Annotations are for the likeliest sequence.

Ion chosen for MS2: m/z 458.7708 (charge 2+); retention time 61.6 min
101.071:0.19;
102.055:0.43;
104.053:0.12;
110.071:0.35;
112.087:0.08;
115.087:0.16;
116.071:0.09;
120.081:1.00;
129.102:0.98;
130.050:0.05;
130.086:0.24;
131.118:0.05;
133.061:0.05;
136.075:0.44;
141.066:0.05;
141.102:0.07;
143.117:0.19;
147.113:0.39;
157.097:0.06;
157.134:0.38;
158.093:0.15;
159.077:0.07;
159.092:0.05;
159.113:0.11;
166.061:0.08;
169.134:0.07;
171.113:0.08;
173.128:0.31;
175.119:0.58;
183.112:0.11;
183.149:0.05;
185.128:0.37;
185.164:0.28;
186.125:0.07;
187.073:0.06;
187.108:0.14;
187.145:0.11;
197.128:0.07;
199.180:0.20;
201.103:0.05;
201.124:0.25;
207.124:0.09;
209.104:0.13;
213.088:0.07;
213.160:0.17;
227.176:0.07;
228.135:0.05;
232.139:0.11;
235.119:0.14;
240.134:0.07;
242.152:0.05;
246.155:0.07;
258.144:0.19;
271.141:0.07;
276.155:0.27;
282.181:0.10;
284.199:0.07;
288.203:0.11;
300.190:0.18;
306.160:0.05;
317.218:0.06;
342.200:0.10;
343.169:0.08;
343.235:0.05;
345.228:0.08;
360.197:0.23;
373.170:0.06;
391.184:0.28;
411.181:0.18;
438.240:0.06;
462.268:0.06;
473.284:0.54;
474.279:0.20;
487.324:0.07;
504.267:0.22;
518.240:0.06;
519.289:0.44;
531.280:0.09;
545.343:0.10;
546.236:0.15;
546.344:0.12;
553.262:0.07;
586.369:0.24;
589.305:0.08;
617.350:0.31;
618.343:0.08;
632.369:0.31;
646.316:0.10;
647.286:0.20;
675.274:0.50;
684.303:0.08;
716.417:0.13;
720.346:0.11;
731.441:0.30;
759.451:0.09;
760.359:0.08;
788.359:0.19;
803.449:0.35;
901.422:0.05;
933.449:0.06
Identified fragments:
- y1, 147.113
- y2, 276.155
- y3, 391.184
- y4, 504.267
- y5, 617.350
- y6, 716.417
- y7, 803.449
- b2, 201.124
- b3, 300.190
- y1-H2O, 129.102
- y1-NH3, 130.086
- y2-H2O, 258.144
- y3-H2O, 373.170
- b2-H2O, 183.112
- b3-H2O, 282.181
- a2, 173.128
- immonium E, 102.055
Matches:
- ISVLIDEK [99%]
Modified residues: none; Formula: C41H73N9O14; Monoisotopic mass: 915.5277 Da; Explained intensity: 28%; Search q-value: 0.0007
Likely interfering peptide: ALVIGSSLR, 2+, precursor 458.28. Ions: y1 175.119, b2 185.128, b3 284.199, y2 288.203, y4 462.268, y5 519.289, y6 632.369, y7 731.441

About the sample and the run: The sample material stems from Cupriavidus metallidurans CH34. Peptides were generated by digestion with trypsin. How were the spectra acquired? On Orbitrap Exploris 480, using HCD.